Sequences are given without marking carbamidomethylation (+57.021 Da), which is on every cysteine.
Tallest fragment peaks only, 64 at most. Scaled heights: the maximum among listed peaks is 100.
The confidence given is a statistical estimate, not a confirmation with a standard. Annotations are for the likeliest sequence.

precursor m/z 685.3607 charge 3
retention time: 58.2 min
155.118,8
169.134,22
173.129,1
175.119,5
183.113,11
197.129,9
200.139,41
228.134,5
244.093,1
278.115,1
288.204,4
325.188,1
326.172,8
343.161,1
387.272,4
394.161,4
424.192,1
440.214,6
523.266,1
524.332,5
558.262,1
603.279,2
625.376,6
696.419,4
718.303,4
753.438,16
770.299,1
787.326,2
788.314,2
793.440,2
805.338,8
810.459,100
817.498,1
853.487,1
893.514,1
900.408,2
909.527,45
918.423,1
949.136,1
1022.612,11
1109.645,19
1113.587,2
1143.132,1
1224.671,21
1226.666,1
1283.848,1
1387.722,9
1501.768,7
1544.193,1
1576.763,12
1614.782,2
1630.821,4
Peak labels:
* 175.119 = y1+
* 288.204 = y2+
* 387.272 = y3+
* 524.332 = y4+
* 625.376 = y5+
* 696.419 = y6+
* 753.438 = y7+
* 810.459 = y8+
* 909.527 = y9+
* 1022.612 = y10+
* 1109.645 = y11+
* 1224.671 = y12+
* 1387.722 = y13+
* 1501.768 = y14+
* 1630.821 = y15+
* 228.134 = b2+
* 325.188 = b3+
* 793.440 = y8-NH3+
* 200.139 = a2+
* 169.134 = int PV-CO
* 197.129 = int PV
* 244.093 = int EN
* 278.115 = int NY
* 326.172 = int PVE
* 343.161 = int VEN
* 440.214 = int PVEN
* 603.279 = int PVENY
* 718.303 = int PVENYD
Sequence: NLPVENYDSLVGGATHVLR - 0.99
Elemental formula: C90H144N26O29
Intensity explained: 84%
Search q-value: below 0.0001
Measured neutral mass: 2053.060 Da

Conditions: Source organism: Schistosoma mansoni. The sample: material: esophageal fragment; time: adult, 45 days after mouse infection. Digestion of the proteins employed trypsin.